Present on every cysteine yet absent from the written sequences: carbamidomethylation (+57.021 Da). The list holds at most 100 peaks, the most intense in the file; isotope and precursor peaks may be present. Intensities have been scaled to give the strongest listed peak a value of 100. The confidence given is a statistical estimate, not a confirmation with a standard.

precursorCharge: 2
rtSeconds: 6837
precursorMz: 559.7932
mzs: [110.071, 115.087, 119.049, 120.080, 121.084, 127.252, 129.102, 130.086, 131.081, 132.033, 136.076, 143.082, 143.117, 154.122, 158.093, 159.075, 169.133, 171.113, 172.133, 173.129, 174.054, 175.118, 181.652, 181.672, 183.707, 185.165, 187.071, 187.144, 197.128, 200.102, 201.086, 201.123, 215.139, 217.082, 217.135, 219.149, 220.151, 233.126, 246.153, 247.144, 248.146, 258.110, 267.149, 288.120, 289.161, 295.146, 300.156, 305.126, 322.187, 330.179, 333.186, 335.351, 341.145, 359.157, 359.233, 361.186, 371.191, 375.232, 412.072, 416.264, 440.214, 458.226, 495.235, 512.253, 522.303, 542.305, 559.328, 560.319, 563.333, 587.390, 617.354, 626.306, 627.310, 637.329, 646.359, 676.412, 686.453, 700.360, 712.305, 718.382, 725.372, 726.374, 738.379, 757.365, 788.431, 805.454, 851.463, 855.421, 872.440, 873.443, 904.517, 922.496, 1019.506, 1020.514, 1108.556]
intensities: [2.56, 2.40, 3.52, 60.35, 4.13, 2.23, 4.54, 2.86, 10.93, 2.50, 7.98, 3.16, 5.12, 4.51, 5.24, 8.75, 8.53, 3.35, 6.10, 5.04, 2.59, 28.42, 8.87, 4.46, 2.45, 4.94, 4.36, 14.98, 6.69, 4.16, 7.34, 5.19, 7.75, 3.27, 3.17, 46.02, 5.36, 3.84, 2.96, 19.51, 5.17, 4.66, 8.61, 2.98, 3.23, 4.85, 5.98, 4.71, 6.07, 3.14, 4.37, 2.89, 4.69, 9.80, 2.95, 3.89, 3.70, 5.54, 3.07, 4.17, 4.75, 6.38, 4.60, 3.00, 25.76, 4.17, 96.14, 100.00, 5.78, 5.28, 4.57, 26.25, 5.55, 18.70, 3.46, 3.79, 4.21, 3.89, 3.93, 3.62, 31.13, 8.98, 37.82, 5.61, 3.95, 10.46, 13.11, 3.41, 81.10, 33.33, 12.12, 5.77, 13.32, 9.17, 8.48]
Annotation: 175.118 is y1; 322.187 is y2; 626.306 is y4; 725.372 is y5; 872.440 is y6; 1019.506 is y7; 247.144 is b2; 158.093 is y1-NH3; 495.235 is y3-NH3; 855.421 is y6-NH3; 219.149 is a2; 267.149 is FF-CO internal; 295.146 is FF internal; 305.126 is NW(+3.99) internal; 361.186 is FVN internal; 120.080 is immonium F; 121.084 is immonium F iso1; 220.151 is a2 iso1; 248.146 is b2 iso1; 627.310 is y4 iso1; 726.374 is y5 iso1; 873.443 is y6 iso1; 1020.514 is y7 iso1
Match: VFFVNW(+3.99)FR (prob. 0.90)
Modified residues: oxidation to kynurenine on W6
Chemical formula: C57H75N13O11
Calculated monoisotopic mass: 1117.5709 Da
Matched intensity: 40%
Backbone bonds with an ion: 6 of 7
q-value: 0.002
From protein: Phosphoenolpyruvate carboxykinase [GTP] (pckG, P9WIH3)
Position in protein: 496-503
Order not fixed by the main ion series: N5-W6

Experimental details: Sample origin: Mycobacterium tuberculosis H37Rv. Protease for the digest: trypsin. Spectra from Orbitrap Eclipse.